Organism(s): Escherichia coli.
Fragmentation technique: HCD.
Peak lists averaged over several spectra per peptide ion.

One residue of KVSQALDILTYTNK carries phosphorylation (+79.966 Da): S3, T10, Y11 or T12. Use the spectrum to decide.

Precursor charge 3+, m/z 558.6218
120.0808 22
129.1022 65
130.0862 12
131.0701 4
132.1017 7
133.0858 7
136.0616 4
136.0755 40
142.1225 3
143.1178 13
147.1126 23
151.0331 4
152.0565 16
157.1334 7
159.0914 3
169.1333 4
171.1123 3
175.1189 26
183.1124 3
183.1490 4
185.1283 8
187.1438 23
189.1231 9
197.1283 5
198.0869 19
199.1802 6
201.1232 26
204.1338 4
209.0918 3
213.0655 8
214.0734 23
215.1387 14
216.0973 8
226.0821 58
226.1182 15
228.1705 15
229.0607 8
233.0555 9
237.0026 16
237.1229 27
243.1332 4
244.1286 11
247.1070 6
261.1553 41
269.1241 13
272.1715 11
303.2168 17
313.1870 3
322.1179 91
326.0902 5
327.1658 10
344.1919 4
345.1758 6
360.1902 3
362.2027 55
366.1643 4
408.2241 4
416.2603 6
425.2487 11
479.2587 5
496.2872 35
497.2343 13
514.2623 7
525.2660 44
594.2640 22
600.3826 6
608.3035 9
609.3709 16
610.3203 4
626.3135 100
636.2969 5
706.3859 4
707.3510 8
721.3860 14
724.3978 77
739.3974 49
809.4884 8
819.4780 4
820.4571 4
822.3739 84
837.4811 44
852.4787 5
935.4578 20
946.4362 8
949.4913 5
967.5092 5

Site: S3. Peptide: KVS(ph)QALDILTYTNK. It is S3, and not T10, that fits y5 at 626.3135, y6 at 739.3974 and b7 at 822.3739. Localization to S3 is in line with y5 at 626.3135, y6 at 739.3974 and b7 at 822.3739; localization to Y11 is not. Evidence: y3 at 362.2027, y5 at 626.3135 and b7 at 822.3739. Fits S3. Does not fit T12.

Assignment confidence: very strong, 99%
Interpreted peaks: 129.10 = y1-H2O, 130.09 = y1-NH3, 136.08 = imm Y, 147.11 = y1, 157.13 = int(AL-CO), 185.13 = int(AL), 187.14 = int(LT-CO), 197.13 = int(LT-H2O), 198.09 = b3²⁺, 215.14 = int(LT), 216.10 = int(TN), 228.17 = b2, 244.13 = y2-NH3, 261.16 = y2, 313.19 = int(QAL), 344.19 = y3-H2O, 345.18 = y3-NH3, 362.20 = y3, 366.16 = int(TYT), 425.25 = b4-H3PO4, 496.29 = b5-H3PO4, 525.27 = y4, 594.26 = b5, 608.30 = y5-H2O, 609.37 = b6-H3PO4, 626.31 = y5, 707.35 = b6, 721.39 = y6-H2O, 724.40 = b7-H3PO4, 739.40 = y6, 822.37 = b7, 837.48 = b8-H3PO4, 852.48 = y7, 935.46 = b8, 949.49 = y8-H2O, 967.51 = y8